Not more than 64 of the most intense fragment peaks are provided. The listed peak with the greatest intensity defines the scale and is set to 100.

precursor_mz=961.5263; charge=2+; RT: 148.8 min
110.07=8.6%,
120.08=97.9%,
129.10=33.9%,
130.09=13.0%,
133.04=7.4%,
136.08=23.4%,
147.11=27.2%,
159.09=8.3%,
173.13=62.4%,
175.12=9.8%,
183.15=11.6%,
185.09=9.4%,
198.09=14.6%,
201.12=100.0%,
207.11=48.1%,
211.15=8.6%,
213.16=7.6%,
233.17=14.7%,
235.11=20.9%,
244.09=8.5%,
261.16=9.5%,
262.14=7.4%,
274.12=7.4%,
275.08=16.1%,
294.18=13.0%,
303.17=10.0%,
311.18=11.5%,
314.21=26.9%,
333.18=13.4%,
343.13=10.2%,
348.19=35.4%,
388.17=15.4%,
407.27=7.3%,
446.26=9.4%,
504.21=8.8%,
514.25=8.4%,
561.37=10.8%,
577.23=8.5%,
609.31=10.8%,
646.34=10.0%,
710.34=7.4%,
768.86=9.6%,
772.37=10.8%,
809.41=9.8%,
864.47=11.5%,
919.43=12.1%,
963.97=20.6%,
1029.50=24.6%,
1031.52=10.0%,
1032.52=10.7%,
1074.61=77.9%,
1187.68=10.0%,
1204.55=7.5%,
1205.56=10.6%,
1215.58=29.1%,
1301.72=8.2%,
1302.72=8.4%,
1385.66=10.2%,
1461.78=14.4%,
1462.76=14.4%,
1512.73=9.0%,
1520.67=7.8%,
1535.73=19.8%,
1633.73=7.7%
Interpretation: SLFIC(cam)NLPISTDLSTIK
Match confidence: confident, 99%
Elemental formula: C86H144N20O27S; Monoisotopic mass: 1921.0231 Da; Share of listed intensity explained: 52%; Cleavages seen: 8 of 16; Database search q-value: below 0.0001; Protein match: Ribosomal RNA-processing protein 7 (CAALFM_C202710CA, Q5A0H6); Residues: 41-57; Protein's organism: Candida albicans; Neutral mass: 1921.038 Da; Stretches of unproven order: S1-L2, C5-N6, P8-I9, S10-D12, L13-I16
Interpreted peaks: y_1 at 147.11, y_5 at 561.37, y_8 at 864.47, y_10 at 1074.61, y_11 at 1187.68, y_13 at 1461.78, b_2 at 201.12, b_3 at 348.19, y_1-H2O at 129.10, y_1-NH3 at 130.09, a_2 at 173.13, int(LP-CO) at 183.15, int(LP) at 211.15, int(LF-CO) at 233.17, int(LF) at 261.16, int(IC(cam)) at 274.12, int(C(cam)N) at 275.08, int(IC(cam)N) at 388.17, int(PISTD) at 514.25, imm(F) at 120.08, imm(C(cam)) at 133.04
Probably co-isolated: SFSDTGIWGYYAEIADK (2+), giving b_2 at 235.11, y_2 at 262.14, y_3 at 333.18, y_4 at 446.26, y_6 at 646.34, y_7 at 809.41, y_9 at 1029.50, y_10 at 1215.58

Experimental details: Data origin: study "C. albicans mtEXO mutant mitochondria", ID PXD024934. Material from Candida albicans was analysed. Experimental condition: material: isolated mitochondria; extract: FASP trypsin digest. The proteins had been digested by trypsin. Instrument: LTQ Orbitrap Elite, HCD.